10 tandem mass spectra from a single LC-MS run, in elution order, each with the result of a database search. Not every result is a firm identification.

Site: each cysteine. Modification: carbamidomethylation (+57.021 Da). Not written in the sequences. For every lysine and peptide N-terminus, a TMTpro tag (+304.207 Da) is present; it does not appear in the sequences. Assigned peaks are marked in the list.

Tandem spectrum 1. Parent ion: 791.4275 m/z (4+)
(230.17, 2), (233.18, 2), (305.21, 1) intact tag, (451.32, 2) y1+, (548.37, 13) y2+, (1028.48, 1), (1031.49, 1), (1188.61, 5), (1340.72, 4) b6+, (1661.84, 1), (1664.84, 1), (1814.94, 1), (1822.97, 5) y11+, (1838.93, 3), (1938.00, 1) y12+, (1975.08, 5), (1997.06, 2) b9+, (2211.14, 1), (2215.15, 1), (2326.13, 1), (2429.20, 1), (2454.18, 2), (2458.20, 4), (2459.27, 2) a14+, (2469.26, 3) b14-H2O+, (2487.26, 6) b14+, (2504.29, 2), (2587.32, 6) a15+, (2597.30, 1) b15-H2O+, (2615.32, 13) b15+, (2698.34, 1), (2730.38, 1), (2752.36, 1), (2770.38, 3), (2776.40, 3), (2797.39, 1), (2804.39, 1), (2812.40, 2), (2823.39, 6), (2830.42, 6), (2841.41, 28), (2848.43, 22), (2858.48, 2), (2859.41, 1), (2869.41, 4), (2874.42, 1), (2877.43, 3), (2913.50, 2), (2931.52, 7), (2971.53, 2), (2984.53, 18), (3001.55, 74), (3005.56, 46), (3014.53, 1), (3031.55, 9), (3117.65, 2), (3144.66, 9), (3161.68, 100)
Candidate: TEKEEDKSDTSSSQQPK and a sodium ion in place of a proton (+21.982 Da), position not fixed by the fragments - tentative

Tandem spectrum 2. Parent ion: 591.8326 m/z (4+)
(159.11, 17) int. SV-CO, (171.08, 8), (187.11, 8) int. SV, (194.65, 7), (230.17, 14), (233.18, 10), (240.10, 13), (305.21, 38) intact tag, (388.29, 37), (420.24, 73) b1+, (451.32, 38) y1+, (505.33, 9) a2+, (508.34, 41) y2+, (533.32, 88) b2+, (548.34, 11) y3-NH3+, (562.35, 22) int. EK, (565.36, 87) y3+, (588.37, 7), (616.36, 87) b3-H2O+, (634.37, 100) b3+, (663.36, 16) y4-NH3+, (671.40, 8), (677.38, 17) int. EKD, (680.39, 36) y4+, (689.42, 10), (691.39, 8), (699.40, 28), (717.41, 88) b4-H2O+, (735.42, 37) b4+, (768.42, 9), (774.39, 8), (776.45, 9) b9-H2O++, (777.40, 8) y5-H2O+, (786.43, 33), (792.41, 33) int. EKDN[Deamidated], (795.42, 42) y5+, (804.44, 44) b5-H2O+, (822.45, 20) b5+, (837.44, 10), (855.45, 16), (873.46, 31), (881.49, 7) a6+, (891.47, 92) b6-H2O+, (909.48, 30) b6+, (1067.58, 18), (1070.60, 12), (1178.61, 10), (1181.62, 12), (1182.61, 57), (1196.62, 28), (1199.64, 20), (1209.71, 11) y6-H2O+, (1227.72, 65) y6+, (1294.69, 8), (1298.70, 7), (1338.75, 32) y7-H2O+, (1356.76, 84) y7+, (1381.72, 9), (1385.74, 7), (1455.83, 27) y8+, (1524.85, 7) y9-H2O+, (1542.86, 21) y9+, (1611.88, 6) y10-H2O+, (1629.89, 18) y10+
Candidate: DLTTSSVEKDN[Deamidated]GGK - firm
Precursor mass error: +0.5 ppm
Protein: Microtubule-associated protein 1B (Map1b, P15205)
Protein positions: 1843-1856

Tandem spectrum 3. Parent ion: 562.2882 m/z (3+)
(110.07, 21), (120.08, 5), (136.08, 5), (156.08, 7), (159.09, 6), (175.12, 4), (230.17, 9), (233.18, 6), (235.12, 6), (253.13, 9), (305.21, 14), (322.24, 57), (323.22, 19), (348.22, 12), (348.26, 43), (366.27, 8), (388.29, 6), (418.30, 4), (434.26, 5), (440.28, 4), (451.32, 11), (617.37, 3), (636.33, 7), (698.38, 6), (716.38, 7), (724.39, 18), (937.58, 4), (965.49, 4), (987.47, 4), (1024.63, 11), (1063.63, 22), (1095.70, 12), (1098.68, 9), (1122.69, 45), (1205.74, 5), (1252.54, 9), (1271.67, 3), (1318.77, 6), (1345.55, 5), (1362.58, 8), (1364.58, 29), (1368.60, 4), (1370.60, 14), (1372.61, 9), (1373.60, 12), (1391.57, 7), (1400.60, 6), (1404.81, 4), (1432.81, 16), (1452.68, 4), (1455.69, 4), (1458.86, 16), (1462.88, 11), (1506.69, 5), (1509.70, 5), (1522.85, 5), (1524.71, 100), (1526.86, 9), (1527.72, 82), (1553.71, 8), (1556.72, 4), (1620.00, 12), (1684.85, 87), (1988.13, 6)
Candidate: no confident match

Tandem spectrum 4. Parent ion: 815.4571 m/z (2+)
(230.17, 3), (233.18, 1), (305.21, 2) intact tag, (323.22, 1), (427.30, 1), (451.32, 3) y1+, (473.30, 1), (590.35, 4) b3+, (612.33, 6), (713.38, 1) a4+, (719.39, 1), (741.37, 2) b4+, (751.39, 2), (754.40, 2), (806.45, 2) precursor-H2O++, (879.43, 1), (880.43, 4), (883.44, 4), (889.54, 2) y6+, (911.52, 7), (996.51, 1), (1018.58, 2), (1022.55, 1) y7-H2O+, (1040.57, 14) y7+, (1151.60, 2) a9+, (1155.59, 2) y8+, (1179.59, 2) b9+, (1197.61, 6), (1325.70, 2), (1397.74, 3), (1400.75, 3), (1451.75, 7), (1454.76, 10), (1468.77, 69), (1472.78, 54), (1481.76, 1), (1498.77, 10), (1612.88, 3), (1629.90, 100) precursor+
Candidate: GIDEGPNGLK, carrying a sodium ion in place of a proton (+21.982 Da) at an undetermined site - tentative

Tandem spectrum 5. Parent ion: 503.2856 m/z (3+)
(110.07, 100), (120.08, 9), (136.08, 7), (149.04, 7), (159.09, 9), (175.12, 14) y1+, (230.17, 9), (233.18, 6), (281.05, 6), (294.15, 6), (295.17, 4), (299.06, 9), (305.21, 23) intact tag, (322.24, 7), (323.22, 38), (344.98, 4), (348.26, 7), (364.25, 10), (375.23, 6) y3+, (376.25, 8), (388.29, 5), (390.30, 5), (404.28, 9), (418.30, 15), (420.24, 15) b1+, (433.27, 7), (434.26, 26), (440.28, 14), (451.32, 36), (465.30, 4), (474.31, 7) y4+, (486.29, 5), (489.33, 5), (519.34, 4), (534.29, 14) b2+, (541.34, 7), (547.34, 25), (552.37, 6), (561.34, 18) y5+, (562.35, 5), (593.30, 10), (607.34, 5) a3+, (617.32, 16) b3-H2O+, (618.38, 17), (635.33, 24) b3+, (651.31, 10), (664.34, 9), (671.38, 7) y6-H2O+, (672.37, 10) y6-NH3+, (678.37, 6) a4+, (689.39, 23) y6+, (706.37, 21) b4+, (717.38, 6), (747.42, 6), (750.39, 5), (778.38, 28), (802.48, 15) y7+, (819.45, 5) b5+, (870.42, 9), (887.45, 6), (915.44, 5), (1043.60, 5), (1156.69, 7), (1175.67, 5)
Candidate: N[Deamidated]NTALQSVSLR - firm
Precursor mass error: +1.5 ppm

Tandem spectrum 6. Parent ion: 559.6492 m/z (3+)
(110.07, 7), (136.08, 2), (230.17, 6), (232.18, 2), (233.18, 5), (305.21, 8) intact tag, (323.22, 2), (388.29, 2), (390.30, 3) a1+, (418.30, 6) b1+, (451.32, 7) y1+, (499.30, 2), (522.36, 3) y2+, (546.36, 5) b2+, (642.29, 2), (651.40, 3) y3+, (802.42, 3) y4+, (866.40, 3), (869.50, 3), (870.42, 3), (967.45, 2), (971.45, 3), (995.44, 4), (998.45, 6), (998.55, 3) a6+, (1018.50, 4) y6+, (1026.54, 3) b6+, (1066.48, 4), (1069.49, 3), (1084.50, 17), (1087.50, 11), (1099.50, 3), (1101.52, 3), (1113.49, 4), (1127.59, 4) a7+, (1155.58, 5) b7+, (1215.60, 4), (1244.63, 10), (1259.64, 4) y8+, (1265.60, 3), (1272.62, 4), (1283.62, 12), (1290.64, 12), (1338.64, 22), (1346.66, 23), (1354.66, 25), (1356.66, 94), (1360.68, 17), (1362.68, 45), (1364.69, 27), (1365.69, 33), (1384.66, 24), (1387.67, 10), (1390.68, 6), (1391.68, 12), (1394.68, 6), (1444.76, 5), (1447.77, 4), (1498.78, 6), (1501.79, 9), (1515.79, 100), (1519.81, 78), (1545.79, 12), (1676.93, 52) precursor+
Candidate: LQLSEEEAK with a sodium ion in place of a proton (+21.982 Da); the site is not settled - tentative

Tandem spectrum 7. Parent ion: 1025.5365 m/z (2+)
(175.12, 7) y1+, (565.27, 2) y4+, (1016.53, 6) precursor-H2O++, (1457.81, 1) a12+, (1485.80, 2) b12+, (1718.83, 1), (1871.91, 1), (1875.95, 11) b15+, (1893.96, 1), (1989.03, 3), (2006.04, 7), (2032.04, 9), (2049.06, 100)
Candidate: HGGTIPVVPTAEFQDR, carrying a sodium ion in place of a proton (+21.982 Da) at an undetermined site - tentative

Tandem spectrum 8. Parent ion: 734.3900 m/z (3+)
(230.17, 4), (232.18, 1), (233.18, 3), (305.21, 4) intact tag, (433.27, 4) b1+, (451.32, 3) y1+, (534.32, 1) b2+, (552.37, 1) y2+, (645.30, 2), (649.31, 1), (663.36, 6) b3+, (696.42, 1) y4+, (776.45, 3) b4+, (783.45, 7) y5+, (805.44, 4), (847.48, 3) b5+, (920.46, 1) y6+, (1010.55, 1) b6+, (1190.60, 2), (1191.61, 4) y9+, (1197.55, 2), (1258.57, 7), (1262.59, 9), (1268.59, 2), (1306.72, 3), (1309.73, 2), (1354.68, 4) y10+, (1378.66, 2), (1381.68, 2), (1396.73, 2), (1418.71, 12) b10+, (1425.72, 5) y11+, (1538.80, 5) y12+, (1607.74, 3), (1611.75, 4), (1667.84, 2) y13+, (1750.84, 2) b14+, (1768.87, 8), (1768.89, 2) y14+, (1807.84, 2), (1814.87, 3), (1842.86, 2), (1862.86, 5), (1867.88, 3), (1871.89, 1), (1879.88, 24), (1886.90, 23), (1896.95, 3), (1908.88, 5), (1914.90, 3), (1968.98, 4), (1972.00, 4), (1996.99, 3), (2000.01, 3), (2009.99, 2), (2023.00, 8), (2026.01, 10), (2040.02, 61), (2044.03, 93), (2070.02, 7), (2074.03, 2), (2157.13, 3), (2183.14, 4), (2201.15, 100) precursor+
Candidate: QTEIAYGTLDSGSTK and a sodium ion in place of a proton (+21.982 Da), position not fixed by the fragments - tentative

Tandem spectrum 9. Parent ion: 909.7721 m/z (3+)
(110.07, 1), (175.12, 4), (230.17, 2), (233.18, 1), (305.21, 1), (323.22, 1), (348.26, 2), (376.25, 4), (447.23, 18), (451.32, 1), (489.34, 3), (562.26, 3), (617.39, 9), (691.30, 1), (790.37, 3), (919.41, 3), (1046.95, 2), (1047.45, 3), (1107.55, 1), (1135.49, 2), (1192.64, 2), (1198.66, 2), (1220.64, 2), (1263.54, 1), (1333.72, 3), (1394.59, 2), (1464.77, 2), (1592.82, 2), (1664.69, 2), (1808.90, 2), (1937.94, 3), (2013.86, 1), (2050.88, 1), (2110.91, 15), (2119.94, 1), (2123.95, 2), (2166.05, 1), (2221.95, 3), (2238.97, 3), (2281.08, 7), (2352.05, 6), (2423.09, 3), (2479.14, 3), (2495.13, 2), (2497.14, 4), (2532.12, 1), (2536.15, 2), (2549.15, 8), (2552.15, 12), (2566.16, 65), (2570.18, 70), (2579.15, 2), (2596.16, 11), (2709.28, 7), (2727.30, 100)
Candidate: unknown

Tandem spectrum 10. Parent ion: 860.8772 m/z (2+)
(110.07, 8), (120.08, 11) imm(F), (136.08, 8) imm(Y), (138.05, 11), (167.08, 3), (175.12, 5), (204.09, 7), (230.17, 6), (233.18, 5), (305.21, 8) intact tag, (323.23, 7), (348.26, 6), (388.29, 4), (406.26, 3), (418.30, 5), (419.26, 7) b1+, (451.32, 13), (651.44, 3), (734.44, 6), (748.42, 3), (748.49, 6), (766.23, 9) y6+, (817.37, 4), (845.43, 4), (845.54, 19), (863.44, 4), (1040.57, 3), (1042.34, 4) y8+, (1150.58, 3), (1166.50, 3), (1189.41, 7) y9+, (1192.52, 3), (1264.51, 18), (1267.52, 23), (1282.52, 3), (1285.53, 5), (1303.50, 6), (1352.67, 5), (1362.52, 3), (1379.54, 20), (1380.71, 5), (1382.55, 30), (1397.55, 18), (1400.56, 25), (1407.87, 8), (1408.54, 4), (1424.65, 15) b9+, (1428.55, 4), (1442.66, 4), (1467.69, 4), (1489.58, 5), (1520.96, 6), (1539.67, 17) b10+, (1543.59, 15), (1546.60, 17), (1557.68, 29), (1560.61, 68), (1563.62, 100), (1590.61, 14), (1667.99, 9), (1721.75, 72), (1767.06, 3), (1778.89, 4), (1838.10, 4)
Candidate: NIFFENSMDDY, carrying a sodium ion in place of a proton (+21.982 Da) at an undetermined site - tentative

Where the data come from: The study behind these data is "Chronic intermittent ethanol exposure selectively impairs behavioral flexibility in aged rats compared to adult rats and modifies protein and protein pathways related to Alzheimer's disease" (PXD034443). The sample comes from Rattus norvegicus. The sample: material: hippocampus; time: aged (70 weeks old at start); tmt mix: ethanol gavage and water gavage rats; fraction: 22. Enzymatic digestion was performed using trypsin. Measured on Q Exactive HF.